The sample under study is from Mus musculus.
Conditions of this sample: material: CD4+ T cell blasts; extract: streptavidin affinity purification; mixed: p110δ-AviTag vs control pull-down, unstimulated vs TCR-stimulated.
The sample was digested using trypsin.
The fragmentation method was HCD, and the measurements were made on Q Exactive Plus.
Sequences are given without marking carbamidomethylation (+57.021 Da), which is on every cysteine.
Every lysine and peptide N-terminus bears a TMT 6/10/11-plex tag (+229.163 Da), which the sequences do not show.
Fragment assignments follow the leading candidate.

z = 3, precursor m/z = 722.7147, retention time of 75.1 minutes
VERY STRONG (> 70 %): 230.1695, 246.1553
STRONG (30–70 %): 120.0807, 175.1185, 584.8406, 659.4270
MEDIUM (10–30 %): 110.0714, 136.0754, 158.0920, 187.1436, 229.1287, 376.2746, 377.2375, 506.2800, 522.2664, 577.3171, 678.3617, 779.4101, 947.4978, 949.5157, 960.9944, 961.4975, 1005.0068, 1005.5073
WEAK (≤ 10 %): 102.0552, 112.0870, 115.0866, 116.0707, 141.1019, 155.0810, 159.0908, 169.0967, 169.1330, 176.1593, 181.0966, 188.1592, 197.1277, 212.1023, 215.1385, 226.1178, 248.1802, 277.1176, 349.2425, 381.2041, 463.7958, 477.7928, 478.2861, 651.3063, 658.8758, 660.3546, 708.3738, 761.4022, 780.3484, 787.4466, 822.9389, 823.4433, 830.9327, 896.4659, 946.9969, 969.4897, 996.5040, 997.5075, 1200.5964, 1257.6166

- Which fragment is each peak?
  175.1185	y1
246.1553	y2
522.2664	y4
651.3063	y5
780.3484	y6
830.9327	y15^2
377.2375	b1
506.2800	b2
577.3171	b3
678.3617	b4
779.4101	b5
949.5157	b7
822.9389	b13^2
896.4659	b14^2
960.9944	b15^2
996.5040	b16^2
158.0920	y1-NH3
229.1287	y2-NH3
1200.5964	y10-NH3
1257.6166	y11-NH3
660.3546	b4-H2O
761.4022	b5-H2O
349.2425	a1
478.2861	a2
141.1019	internal-PA-CO
155.0810	internal-GP
169.0967	internal-PA
187.1436	internal-TL-CO
197.1277	internal-TL-H2O
215.1385	internal-TL
226.1178	internal-GPA
277.1176	internal-EF
102.0552	imm E
112.0870	imm R-NH3
120.0807	imm F
230.1695	tag ion
823.4433	b13^2 M+1
961.4975	b15^2 M+1

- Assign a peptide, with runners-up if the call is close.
  FEATTLGPALREEFEAR (0.99)

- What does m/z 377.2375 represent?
  The peak at m/z 377.2375 comes from b1, that is, the first residue (F), charge 1+.